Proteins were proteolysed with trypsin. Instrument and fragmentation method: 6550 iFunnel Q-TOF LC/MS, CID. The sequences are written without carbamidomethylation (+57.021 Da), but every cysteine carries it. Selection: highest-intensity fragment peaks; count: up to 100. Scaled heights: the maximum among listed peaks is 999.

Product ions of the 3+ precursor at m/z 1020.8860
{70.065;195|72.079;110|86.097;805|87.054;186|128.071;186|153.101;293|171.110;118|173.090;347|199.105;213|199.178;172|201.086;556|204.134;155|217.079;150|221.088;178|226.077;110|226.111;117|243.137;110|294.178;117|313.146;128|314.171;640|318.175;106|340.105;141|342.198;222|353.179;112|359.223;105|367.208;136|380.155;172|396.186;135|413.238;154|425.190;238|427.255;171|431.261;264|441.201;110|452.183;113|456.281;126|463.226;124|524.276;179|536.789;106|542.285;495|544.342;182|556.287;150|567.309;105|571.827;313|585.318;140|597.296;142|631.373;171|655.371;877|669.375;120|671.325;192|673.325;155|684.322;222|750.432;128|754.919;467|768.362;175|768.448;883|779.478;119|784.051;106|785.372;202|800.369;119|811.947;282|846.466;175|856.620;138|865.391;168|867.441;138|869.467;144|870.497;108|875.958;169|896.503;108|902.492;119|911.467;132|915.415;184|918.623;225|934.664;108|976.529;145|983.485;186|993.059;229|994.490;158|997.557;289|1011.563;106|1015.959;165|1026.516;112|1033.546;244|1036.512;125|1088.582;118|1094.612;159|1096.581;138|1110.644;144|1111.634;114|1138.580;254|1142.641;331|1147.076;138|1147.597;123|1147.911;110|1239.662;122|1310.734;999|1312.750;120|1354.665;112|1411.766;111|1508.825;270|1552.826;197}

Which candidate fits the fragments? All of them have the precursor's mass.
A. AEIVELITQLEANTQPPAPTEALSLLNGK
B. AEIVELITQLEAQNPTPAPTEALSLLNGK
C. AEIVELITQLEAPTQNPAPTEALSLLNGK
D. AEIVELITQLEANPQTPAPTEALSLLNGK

(B)

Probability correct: 0.99
Peak annotations:
  1310.734 b12+
  768.448 b7+
  655.371 b6+
  86.097 L/I immonium
  314.171 b3+
  201.086 b2+
  542.285 b5+
  754.919 y15++
  173.090 a2+
  1142.641 y11+
  571.827 y11++
  997.557 b9+
  811.947 y16++
  1508.825 y15+
  431.261 y4+
  1138.580 y22-NH3++
  1552.826 b14+
  70.065 P immonium
  87.054 N immonium
  544.342 y5+
  524.276 b5-H2O+
  631.373 y6+
  875.958 y17++
  204.134 y2+
  413.238 b4+
  1110.644 b10+
  867.441 y17-NH3++
  1096.581 y21++
  750.432 b7-H2O+
  456.281 int LITQ
  1239.662 b11+
  902.492 y18-H2O++
  1411.766 y14+
  72.079 V immonium
  318.175 y3+